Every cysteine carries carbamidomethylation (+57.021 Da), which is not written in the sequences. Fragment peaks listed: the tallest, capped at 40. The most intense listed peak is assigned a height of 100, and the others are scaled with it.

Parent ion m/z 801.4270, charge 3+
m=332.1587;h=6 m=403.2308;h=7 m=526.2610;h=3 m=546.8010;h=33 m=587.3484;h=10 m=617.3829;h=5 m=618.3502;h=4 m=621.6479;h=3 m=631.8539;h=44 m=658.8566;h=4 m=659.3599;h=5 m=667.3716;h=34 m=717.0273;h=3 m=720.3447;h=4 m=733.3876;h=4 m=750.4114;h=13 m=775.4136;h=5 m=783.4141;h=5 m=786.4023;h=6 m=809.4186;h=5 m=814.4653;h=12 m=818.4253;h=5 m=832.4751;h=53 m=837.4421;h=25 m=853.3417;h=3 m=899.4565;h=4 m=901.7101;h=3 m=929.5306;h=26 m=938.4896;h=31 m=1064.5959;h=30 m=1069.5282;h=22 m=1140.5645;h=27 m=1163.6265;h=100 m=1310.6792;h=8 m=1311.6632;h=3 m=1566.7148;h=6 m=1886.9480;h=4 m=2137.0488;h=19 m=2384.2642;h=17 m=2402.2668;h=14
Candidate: RLPHLTNPYAVAMTSYALANAK
Assignment confidence: firm, 99%
Modifications: none
Share of listed intensity explained: 81%
Protein match: Complement C3 (A0A674B3H0)
Observed mass: 2401.259 Da
Residues the ladder does not order: R1-L5, T6-N7, A19-K22
Peak identities:
m=332.1587;h=6[internal PYA] m=403.2308;h=7[y4] m=526.2610;h=3[y10-H2O++] m=546.8010;h=33[b9++] m=587.3484;h=10[y6] m=617.3829;h=5[b5] m=618.3502;h=4[none] m=621.6479;h=3[none] m=631.8539;h=44[b11++] m=658.8566;h=4[b12-NH3++] m=659.3599;h=5[b12-NH3++ M+1] m=667.3716;h=34[b12++] m=717.0273;h=3[none] m=720.3447;h=4[none] m=733.3876;h=4[y7-NH3] m=750.4114;h=13[y7] m=775.4136;h=5[none] m=783.4141;h=5[b14++] m=786.4023;h=6[none] m=809.4186;h=5[none] m=814.4653;h=12[b7-H2O] m=818.4253;h=5[none] m=832.4751;h=53[b7] m=837.4421;h=25[y8] m=853.3417;h=3[none] m=899.4565;h=4[b16-H2O++] m=901.7101;h=3[none] m=929.5306;h=26[b8] m=938.4896;h=31[y9] m=1064.5959;h=30[none] m=1069.5282;h=22[y10] m=1140.5645;h=27[y11] m=1163.6265;h=100[b10] m=1310.6792;h=8[y13] m=1311.6632;h=3[none] m=1566.7148;h=6[none] m=1886.9480;h=4[b17] m=2137.0488;h=19[none] m=2384.2642;h=17[none] m=2402.2668;h=14[precursor]

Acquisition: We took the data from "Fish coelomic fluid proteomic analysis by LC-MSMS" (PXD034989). The proteins were cleaved with trypsin. Data were collected on timsTOF Pro.